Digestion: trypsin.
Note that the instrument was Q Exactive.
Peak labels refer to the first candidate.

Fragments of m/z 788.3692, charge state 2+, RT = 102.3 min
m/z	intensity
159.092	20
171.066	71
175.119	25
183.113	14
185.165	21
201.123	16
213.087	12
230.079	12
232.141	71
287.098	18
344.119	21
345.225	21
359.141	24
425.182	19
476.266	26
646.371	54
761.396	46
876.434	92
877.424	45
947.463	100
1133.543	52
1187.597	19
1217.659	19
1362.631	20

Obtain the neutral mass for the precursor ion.
From (m/z − 1.00728) × 2 we get 1574.724 Da.

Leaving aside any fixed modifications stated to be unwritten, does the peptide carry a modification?
No.

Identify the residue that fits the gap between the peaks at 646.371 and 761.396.
Measured gap 115.025 versus residue mass 115.027: a match to aspartate (D).

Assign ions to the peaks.
175.12,y1
232.14,y2
345.23,y3
476.27,y4
646.37,y6
761.40,y7
947.46,y9
1133.54,y10
425.18,b6-H2O
230.08,GGD internal
287.10,GGGD internal
159.09,imm(W)

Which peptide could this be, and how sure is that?
VGGGGDWADDGLMIGR
Est. probability: 0.99

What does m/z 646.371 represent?
m/z 646.371 is y6: the last 6 residues (GLMIGR), charge 1+.